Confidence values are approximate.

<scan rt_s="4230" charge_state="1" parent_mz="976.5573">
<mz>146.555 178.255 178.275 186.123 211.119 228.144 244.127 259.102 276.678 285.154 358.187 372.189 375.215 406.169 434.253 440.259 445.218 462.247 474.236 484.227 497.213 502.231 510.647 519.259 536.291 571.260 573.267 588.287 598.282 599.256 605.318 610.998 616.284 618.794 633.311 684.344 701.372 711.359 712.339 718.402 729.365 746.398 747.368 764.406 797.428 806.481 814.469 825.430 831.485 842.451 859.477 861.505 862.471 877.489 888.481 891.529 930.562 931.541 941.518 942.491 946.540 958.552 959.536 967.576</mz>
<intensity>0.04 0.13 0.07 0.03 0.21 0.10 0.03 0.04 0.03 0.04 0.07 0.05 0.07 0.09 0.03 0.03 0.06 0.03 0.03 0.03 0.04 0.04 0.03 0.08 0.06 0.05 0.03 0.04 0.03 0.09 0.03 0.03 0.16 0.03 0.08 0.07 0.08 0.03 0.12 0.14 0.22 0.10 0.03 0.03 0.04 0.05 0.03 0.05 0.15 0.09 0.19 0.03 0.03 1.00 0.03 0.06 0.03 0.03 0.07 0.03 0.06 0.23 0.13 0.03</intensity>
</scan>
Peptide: ARFSGNLLV
Chance of being right: 0.99
Mods: none
Matched intensity: 41%
Bond coverage: 7 of 8
Taxon: Homo sapiens
Precursor neutral mass: 975.550 Da
Order taken from the database: A1-R2
Assigned peaks:
228.144 b2
375.215 b3
462.247 b4
519.259 b5
633.311 b6
746.398 b7
859.477 b8
888.481 y8-NH3
445.218 b4-NH3
616.284 b6-NH3
729.365 b7-NH3
842.451 b8-NH3
434.253 a4
605.318 a6
718.402 a7
831.485 a8
958.552 precursor-H2O
959.536 precursor-NH3
259.102 int SGN
285.154 int GNL
372.189 int SGNL
406.169 int FSGN

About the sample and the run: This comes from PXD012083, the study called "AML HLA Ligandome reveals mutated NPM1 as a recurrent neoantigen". Sample species: Homo sapiens. Sample conditions: clinical group: acute myeloid leukemia; extract: HLA-bound peptides (immunoprecipitation). The peptides were analyzed without enzymatic digestion. The peptide ions were fragmented by HCD.